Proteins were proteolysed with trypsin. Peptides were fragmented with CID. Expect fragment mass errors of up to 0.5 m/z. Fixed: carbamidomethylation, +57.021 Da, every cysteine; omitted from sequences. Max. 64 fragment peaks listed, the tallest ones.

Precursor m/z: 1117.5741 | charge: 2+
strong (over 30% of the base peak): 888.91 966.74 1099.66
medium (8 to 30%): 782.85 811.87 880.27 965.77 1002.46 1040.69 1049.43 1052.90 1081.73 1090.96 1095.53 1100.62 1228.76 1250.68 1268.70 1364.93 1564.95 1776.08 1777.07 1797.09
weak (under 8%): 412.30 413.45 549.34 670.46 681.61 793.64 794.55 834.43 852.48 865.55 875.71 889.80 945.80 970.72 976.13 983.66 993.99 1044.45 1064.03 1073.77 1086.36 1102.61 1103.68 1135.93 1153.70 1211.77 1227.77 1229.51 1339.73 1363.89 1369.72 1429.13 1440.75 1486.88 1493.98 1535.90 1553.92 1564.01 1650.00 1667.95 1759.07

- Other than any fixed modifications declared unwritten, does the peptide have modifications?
  Yes, the peptide has a heavy SILAC label on K10, a heavy SILAC label on K19 and a heavy SILAC label on K20.

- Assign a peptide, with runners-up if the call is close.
  ETGGLPDAEK[+8.0142]FDTAINEFK[+8.0142]K[+8.0142] - confident, 99%

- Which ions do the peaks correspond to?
  670.46 b7, 681.61 y5, 794.55 y6, 852.48 b9-H2O, 865.55 y7, 880.27 y15-H2O++, 888.91 y15++, 945.80 y16++, 966.74 y8, 1002.46 y18++, 1040.69 b19++, 1081.73 y9, 1153.70 b11, 1211.77 y10-NH3, 1228.76 y10, 1250.68 b12-H2O, 1268.70 b12, 1364.93 y11, 1369.72 b13, 1440.75 b14, 1493.98 y12, 1535.90 b15-H2O, 1553.92 b15, 1564.95 y13, 1650.00 b16-H2O, 1667.95 b16, 1759.07 y15-H2O, 1777.07 y15, 1797.09 b17

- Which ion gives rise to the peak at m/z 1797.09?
  The m/z 1797.09 peak is b17, meaning the first 17 residues (ETGGLPDAEKFDTAINE), charge 1+.